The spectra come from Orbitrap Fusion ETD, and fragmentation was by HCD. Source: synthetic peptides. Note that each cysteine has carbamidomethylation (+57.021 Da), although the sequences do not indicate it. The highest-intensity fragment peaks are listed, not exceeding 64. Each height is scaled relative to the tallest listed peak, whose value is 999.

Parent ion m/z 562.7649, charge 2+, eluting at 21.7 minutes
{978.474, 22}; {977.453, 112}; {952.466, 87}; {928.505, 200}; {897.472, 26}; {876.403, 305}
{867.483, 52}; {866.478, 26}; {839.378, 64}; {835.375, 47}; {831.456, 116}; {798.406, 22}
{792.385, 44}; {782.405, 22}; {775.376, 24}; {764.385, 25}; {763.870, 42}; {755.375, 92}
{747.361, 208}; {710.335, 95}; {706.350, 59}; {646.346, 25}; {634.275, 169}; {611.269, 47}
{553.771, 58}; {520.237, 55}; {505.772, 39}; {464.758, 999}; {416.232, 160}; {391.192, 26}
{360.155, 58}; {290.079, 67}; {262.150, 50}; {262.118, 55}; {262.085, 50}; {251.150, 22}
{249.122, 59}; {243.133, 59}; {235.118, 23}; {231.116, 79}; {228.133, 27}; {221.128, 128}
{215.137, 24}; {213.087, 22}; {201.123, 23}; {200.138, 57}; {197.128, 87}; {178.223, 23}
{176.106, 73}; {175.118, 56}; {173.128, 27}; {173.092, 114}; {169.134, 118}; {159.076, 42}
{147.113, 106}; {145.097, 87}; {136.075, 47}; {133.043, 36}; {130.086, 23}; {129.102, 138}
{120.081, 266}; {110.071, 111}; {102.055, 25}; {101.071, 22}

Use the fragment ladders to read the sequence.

The precursor's neutral mass is 1123.515 Da, given m/z 562.7649 and charge 2+.

y series read C-terminus first; origin at water plus a proton (19.018):
y1 175.118: +156.100 = R
y2 262.150: +87.032 = S
y3 391.192: +129.042 = E
y4 520.237: +129.045 = E
y5 634.275: +114.038 = N
y6 747.361: +113.086 = L/I
y7 876.403: +129.042 = E
y8 977.453: +101.050 = T
What is left from the last y ion to MH+: 147.07 = F

Result: FTELNEESR, 1123.515 Da (calculated). Note that the steps do not separate L from I.

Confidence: 99%
Fragment matches: imm(E) 102.055, imm(F) 120.081, y1 175.118, a2 221.128, b2 249.122, y2 262.150, b3-H2O 360.155, y3 391.192, y4 520.237, y5 634.275, y6 747.361, y7 876.403, y8 977.453